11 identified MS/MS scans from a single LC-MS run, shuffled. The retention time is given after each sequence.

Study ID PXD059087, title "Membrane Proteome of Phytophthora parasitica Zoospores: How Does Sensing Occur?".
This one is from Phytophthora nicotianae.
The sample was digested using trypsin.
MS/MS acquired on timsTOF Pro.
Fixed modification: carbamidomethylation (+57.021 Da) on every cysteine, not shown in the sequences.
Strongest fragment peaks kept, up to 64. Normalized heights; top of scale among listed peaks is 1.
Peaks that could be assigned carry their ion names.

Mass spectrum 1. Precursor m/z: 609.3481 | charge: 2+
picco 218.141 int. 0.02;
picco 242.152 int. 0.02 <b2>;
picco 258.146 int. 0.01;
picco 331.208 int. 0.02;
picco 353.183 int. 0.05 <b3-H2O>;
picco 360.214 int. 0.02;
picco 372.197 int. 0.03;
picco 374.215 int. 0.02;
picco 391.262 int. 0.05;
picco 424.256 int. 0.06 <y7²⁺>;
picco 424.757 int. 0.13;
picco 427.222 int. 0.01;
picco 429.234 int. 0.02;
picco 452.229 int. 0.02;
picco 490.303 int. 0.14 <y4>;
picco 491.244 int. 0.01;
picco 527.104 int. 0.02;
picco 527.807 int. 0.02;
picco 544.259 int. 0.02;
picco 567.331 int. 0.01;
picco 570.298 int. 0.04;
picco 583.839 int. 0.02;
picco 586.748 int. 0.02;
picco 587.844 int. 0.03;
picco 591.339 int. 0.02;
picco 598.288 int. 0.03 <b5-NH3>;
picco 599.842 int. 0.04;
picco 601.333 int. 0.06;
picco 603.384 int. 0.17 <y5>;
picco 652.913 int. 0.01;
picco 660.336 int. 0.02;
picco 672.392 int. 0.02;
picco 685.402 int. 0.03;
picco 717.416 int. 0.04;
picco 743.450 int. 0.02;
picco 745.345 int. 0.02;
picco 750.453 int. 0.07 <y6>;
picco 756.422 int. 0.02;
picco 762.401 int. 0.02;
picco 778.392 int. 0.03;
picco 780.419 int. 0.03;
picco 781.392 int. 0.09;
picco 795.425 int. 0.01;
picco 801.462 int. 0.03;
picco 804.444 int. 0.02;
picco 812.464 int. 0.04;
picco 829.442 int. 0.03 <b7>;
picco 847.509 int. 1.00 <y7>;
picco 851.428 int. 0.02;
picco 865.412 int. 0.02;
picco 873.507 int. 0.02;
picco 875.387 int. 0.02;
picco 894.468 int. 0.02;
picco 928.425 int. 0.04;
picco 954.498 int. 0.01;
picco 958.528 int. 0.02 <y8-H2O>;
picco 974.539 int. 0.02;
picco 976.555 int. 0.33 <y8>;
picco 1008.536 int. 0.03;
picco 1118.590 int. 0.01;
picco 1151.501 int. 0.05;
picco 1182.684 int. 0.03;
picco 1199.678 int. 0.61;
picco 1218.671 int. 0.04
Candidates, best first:
1. QLEPFLTTIR | confident, 99%
tR = 31.8 min

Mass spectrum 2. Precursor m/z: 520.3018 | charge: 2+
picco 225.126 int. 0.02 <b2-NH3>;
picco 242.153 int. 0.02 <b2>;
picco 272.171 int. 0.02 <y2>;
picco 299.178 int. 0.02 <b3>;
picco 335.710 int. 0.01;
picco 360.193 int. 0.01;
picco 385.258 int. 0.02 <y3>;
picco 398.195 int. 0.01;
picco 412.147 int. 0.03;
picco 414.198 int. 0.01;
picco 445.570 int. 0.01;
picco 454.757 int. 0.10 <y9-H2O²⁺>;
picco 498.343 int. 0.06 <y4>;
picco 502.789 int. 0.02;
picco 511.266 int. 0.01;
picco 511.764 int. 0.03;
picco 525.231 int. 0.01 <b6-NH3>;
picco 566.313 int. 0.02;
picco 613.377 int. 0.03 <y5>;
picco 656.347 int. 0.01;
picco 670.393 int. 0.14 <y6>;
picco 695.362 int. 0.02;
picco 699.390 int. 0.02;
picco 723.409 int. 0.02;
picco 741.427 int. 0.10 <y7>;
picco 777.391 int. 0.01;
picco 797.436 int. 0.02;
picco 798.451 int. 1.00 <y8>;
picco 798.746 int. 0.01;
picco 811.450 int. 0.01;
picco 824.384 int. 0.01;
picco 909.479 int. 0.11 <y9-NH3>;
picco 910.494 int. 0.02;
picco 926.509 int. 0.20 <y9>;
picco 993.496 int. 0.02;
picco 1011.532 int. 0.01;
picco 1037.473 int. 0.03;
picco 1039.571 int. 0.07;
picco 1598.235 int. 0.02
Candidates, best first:
1. IQGAGDLLPR | confident, 99%
tR = 22.8 min

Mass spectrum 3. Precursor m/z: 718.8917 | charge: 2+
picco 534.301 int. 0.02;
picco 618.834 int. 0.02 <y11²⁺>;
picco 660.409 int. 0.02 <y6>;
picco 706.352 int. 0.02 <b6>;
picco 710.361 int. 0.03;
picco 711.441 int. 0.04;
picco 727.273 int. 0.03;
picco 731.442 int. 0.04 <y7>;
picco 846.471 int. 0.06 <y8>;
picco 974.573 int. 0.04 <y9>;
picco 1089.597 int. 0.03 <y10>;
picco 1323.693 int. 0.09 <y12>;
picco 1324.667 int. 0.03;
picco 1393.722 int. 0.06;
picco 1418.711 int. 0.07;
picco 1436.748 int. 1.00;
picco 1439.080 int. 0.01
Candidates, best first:
1. ISFDKDAGTLTIR | confident, 99%
tR = 24.4 min

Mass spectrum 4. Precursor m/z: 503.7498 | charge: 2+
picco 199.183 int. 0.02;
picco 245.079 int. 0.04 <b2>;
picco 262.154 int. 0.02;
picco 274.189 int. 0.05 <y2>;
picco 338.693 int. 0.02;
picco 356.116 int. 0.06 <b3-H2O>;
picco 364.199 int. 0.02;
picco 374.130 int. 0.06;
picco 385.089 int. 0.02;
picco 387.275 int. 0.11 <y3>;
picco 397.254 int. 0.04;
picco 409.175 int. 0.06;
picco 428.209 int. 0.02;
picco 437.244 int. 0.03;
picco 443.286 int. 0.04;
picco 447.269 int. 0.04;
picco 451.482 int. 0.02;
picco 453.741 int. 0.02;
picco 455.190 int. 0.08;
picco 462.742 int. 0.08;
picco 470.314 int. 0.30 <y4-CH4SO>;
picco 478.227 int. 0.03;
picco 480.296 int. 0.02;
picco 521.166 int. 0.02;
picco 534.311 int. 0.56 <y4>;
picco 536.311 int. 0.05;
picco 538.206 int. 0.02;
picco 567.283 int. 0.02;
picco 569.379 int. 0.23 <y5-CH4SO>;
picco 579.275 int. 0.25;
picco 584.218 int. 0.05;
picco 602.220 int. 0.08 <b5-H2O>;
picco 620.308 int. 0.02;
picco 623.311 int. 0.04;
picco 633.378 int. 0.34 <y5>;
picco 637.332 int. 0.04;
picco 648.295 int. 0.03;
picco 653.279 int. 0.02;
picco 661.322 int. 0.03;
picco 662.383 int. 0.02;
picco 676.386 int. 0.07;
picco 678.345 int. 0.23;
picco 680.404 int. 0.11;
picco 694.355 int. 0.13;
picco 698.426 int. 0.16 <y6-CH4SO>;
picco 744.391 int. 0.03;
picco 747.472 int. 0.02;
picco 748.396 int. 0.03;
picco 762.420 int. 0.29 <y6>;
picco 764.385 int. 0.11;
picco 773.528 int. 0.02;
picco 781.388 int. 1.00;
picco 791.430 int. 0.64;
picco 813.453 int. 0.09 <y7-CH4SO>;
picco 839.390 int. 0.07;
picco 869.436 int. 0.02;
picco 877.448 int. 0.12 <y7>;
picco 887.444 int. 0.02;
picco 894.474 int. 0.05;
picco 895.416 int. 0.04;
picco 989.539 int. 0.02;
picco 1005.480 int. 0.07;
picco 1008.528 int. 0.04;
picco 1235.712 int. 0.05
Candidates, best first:
1. EDEVM[Oxidation]IVR | confident, 99%
tR = 14.2 min

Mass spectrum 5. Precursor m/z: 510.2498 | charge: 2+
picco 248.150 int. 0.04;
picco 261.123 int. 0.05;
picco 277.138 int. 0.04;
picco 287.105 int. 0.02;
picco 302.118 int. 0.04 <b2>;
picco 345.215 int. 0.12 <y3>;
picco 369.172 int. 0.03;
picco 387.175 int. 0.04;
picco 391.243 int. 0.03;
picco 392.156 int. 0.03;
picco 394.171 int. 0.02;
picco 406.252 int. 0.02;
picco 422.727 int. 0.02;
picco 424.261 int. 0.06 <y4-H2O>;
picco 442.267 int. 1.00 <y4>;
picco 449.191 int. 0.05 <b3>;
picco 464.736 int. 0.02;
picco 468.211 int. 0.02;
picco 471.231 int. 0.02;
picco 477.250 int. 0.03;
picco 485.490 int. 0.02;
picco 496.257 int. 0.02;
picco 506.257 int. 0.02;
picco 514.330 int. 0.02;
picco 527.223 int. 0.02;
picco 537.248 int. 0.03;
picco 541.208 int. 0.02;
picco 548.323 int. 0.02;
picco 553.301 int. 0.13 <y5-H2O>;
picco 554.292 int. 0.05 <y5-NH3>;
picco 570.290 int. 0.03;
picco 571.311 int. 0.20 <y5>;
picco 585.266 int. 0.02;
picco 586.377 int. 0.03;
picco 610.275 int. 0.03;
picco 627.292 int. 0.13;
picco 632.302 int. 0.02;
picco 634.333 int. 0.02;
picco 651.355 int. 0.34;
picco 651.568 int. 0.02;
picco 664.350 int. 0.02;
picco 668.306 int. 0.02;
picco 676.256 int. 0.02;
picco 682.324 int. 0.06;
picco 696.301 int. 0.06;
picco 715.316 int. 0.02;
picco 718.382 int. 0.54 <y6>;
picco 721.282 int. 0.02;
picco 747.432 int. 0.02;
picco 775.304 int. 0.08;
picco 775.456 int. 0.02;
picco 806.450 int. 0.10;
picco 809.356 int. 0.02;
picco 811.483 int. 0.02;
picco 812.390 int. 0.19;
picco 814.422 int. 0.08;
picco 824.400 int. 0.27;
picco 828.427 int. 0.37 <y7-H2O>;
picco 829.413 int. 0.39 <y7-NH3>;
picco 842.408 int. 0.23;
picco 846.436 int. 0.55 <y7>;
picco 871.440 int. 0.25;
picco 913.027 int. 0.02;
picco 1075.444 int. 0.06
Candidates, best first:
1. [Acetyl]-MQFEPPTK | confident, 99%
tR = 28.6 min

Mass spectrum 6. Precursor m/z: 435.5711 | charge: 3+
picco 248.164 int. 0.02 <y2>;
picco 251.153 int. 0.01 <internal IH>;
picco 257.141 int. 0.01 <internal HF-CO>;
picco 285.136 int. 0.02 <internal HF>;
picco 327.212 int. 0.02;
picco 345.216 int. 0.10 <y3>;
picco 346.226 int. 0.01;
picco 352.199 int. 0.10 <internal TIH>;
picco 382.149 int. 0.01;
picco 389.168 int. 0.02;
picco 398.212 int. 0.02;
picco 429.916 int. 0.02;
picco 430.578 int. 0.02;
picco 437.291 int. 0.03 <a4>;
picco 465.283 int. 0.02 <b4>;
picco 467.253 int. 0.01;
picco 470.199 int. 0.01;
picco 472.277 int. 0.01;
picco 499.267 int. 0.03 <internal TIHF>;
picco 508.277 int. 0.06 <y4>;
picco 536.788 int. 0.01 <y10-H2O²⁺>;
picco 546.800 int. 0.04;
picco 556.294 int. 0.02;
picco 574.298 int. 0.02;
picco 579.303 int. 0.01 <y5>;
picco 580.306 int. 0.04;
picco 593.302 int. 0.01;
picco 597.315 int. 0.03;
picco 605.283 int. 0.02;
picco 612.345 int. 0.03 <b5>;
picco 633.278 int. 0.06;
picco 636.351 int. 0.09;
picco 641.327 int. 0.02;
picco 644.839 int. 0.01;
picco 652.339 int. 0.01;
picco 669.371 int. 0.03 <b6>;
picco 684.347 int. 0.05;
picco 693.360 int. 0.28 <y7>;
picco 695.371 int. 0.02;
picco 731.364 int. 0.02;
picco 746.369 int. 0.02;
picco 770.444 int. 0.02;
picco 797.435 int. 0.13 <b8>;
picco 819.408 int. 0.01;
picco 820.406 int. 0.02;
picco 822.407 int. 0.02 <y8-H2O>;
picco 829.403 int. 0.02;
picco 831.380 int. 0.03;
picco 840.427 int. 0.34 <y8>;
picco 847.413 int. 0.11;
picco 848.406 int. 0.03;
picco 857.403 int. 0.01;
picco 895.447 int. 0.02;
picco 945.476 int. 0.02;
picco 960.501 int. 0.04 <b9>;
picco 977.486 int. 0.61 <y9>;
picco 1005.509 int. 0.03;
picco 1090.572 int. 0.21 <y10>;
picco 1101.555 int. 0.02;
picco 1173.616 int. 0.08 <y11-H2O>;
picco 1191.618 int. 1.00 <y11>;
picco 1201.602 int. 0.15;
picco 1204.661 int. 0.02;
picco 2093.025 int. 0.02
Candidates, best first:
1. LTIHFGGAYPTK | confident, 99%
tR = 22.2 min

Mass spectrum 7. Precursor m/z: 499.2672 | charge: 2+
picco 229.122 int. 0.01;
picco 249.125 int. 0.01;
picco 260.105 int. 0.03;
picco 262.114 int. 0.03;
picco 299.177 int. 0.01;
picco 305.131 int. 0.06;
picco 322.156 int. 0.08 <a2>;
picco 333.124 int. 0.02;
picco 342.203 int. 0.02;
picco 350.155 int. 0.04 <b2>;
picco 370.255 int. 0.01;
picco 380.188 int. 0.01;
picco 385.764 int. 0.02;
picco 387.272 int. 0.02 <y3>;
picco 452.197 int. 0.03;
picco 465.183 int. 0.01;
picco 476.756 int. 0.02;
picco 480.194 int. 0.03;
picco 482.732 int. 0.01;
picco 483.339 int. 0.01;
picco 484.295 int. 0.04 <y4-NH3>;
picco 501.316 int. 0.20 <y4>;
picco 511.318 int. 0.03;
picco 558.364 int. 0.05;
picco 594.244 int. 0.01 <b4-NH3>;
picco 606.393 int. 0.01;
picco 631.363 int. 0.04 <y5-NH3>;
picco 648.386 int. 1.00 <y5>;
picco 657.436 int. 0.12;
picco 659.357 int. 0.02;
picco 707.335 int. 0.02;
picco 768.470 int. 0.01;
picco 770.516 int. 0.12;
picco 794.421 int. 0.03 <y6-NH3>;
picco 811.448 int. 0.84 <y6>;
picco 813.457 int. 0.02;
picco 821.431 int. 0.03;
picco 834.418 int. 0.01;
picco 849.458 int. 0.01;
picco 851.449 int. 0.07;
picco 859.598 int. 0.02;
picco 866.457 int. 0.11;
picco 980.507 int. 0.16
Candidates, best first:
1. WYFNLVR | confident, 99%
Probable second peptide in the scan: DLIVQGLIK [z=2] - b3 342.203, y5 558.364, y6 657.436, y7 770.516
tR = 33.0 min

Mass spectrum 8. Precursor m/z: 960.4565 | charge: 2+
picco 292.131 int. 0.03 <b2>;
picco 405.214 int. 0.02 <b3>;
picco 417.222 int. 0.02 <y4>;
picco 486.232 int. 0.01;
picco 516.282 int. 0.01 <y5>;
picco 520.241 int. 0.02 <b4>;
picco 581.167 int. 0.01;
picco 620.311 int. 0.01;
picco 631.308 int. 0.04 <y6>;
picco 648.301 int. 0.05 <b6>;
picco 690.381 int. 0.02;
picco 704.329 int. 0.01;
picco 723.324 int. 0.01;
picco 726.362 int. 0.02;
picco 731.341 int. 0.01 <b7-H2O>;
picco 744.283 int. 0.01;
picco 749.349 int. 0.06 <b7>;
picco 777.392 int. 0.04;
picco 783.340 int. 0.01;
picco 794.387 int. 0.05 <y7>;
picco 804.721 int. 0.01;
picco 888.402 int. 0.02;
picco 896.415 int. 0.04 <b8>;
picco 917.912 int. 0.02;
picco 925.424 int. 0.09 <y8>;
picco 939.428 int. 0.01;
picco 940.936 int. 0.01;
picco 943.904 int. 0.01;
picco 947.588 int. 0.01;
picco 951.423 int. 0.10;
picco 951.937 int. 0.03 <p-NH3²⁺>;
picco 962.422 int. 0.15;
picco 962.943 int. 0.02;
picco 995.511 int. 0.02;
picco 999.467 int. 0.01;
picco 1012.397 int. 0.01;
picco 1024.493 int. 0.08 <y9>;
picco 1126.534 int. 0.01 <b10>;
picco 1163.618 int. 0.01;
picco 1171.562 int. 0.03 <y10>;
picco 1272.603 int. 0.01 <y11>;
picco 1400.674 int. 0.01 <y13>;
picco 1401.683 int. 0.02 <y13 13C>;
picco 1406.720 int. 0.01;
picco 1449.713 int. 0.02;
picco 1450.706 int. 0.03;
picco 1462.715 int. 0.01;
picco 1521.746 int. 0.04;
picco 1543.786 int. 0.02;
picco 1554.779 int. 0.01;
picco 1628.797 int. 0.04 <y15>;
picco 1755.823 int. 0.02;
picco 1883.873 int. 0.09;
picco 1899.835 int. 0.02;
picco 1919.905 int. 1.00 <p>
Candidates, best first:
1. YQIDGATFVMYDVGGQR | confident, 99%
tR = 33.6 min

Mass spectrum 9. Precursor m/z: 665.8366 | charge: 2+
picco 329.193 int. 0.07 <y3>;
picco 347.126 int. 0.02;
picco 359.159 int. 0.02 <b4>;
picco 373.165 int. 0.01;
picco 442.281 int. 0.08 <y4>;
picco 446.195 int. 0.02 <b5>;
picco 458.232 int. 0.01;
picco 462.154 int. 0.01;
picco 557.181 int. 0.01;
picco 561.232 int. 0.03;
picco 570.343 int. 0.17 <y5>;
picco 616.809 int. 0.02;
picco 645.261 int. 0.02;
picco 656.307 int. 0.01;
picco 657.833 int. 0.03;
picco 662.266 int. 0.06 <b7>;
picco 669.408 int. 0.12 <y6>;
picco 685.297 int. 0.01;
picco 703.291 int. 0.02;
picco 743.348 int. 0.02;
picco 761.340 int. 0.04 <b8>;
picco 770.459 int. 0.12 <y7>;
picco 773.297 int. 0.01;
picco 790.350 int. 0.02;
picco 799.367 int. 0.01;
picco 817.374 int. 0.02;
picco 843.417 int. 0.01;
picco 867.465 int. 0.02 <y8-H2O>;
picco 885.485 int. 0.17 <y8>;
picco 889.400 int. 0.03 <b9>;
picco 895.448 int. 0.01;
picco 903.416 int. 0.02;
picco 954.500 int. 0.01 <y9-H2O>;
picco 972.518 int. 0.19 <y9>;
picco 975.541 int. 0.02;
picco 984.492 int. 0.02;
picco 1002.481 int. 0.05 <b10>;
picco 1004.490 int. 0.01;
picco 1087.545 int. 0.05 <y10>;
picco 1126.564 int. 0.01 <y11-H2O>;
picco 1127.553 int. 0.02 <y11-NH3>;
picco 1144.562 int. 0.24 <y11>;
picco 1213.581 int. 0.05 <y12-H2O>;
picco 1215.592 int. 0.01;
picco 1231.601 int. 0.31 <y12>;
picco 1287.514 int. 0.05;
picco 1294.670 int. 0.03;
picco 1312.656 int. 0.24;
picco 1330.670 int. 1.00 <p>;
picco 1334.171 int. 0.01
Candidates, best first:
1. VSGDSDTVQIGPR | confident, 99%
tR = 14.6 min

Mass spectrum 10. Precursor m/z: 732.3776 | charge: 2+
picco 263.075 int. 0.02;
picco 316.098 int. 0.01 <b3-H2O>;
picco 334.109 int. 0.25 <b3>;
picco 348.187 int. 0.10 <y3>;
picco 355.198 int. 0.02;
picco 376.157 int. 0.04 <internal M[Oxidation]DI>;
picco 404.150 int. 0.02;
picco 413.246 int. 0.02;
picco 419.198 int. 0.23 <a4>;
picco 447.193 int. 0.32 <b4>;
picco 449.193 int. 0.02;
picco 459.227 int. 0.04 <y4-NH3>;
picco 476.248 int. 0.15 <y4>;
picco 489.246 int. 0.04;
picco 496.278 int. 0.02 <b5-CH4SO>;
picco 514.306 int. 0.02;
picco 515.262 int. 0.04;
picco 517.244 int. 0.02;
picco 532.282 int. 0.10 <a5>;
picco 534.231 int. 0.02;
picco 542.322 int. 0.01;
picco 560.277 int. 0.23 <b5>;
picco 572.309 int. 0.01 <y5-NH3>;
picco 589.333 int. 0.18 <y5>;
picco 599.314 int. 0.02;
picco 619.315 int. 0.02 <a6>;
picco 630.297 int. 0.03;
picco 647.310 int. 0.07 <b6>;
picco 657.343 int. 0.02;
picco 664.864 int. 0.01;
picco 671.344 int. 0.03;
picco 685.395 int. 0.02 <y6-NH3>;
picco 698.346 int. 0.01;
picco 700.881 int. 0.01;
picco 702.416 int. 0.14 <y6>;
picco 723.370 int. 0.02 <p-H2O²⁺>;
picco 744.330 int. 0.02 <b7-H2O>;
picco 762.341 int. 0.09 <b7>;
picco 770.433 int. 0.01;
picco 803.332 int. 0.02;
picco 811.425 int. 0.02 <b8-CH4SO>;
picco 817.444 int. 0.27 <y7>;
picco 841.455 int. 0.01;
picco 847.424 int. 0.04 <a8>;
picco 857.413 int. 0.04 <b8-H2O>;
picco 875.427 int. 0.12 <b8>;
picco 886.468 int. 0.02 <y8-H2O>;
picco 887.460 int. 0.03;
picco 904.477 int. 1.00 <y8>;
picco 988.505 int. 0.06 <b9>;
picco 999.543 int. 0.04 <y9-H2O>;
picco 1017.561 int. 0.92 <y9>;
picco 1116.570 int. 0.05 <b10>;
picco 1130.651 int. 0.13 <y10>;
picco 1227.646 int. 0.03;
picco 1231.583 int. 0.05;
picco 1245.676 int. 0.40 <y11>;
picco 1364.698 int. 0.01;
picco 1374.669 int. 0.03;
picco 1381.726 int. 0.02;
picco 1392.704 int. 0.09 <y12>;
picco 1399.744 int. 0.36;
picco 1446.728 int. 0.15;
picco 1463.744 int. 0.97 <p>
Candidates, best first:
1. AM[Oxidation]DILSDILQNSK | confident, 99%
tR = 35.2 min

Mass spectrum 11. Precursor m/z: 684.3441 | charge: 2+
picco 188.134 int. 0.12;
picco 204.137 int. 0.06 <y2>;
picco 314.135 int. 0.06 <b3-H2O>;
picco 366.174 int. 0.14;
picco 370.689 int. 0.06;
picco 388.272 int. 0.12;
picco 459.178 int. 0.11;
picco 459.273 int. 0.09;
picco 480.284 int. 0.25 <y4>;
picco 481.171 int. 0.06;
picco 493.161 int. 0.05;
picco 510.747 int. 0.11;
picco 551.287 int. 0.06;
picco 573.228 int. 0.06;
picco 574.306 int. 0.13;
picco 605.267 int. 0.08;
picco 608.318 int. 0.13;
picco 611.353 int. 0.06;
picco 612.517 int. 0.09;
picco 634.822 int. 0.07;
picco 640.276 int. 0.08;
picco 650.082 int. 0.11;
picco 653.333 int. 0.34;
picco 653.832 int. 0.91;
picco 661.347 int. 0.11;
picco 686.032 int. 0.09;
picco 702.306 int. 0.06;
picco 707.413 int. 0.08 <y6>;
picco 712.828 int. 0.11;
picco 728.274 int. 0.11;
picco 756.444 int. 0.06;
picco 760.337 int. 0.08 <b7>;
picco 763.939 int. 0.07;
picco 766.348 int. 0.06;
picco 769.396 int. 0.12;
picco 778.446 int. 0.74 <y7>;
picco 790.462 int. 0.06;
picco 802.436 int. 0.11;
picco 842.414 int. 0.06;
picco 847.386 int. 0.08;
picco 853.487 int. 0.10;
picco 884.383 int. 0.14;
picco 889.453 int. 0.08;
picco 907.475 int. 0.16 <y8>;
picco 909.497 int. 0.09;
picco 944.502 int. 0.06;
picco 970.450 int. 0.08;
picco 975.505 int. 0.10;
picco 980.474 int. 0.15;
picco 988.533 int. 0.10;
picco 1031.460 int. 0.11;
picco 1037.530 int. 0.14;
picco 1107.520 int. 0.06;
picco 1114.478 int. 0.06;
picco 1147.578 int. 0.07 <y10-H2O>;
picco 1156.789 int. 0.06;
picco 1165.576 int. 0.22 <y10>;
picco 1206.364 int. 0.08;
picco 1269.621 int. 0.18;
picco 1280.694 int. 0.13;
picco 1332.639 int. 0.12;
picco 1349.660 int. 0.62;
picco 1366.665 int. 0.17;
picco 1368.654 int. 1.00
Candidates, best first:
1. TTEEEAVQYIGK | confident, 99%
tR = 19.4 min